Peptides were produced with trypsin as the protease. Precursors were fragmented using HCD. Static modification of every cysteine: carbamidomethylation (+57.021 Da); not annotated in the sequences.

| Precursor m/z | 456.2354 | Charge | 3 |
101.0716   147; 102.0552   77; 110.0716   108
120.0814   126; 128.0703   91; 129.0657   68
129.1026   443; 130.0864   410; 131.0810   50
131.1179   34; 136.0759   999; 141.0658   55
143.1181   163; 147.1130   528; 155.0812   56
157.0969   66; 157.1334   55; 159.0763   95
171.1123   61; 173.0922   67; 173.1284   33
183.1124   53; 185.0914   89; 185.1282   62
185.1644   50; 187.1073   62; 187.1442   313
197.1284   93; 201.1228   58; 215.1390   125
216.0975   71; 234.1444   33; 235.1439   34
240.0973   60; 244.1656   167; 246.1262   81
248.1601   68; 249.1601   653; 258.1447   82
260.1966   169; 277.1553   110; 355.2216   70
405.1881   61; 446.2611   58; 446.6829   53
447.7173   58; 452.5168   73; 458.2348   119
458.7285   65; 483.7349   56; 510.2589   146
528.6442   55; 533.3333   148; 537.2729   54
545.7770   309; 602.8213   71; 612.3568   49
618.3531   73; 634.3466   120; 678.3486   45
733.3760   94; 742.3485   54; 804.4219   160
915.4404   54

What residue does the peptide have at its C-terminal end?
The residue is lysine (K).

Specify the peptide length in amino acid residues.
A total of 12 residues.

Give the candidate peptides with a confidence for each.
YIASQADDRSLK 0.90

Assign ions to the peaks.
101.0716 → Q immonium
129.1026 → y1-H2O
130.0864 → y1-NH3
131.0810 → internal AS-CO
136.0759 → Y immonium
141.0658 → internal AS-H2O
147.1130 → y1
157.1334 → internal IA-CO
159.0763 → internal AS
173.1284 → internal SL-CO
183.1124 → internal SL-H2O
185.1282 → internal IA
201.1228 → internal SL
216.0975 → internal SQ
249.1601 → a2
260.1966 → y2
277.1553 → b2
458.2348 → y8-NH3^2
510.2589 → y9^2
545.7770 → y10^2
618.3531 → y5
733.3760 → y6
804.4219 → y7
915.4404 → y8-NH3

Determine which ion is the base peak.
The annotation at m/z 136.0759 is Y immonium, which stands for the immonium ion of tyrosine.

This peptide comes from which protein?
Protein HIRA (HIRA, P54198), residues 188 to 199.